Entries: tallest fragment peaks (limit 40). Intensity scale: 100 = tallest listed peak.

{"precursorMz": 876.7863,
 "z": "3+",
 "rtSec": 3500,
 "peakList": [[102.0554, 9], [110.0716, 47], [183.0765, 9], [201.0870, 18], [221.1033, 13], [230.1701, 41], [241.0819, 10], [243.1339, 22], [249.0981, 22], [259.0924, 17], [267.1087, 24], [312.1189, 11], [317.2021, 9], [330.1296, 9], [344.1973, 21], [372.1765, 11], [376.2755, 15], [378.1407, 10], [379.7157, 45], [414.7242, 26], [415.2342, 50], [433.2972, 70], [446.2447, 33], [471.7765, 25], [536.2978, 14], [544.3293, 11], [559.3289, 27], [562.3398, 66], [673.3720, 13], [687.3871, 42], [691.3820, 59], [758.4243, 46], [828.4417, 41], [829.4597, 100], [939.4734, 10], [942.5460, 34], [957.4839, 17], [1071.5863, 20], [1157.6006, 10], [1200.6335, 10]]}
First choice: (tmt)-SELQAALEEAEASLEHEEGK(tmt), probability 0.99
PTMs: a TMT 6/10/11-plex tag on the N-terminus and a TMT 6/10/11-plex tag on K20 | Precursor mass error: +1.5 ppm | Intensity explained: 84% | Species: Mus musculus | Measured neutral mass: 2627.337 Da
Ions assigned:
| m/z | ion |
|---|---|
| 102.0554 | imm E |
| 110.0716 | imm H |
| 183.0765 | internal EA-H2O |
| 201.0870 | internal EA |
| 230.1701 | tag ion |
| 241.0819 | internal EE-H2O |
| 243.1339 | internal EL |
| 249.0981 | internal EH-H2O |
| 259.0924 | internal EE |
| 267.1087 | internal EH |
| 312.1189 | internal EEA-H2O |
| 317.2021 | b1+ |
| 330.1296 | internal EEA |
| 372.1765 | internal LEE |
| 376.2755 | y1+ |
| 414.7242 | y5++ |
| 433.2972 | y2+ |
| 446.2447 | b2+ |
| 544.3293 | y3-H2O+ |
| 559.3289 | b3+ |
| 562.3398 | y3+ |
| 673.3720 | y4-H2O+ |
| 687.3871 | b4+ |
| 691.3820 | y4+ |
| 758.4243 | b5+ |
| 828.4417 | y5+ |
| 829.4597 | b6+ |
| 939.4734 | y6-H2O+ |
| 942.5460 | b7+ |
| 957.4839 | y6+ |
| 1071.5863 | b8+ |
| 1157.6006 | y8+ |
| 1200.6335 | b9+ |

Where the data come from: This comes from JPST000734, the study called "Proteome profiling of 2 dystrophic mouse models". Material from Mus musculus was analysed. Conditions of this sample: strain: C57BL/6 background; material: tibialis anterior muscle; health: mixed: healthy and Duchenne muscular dystrophy models; time: 16 weeks of age; multiplexed genotypes: wild type, mdx, mdx52 (3 mice each); fraction: IEF fraction 23. Proteolytic enzyme: trypsin. The mass spectrometer used was Q Exactive, with HCD as the fragmentation method.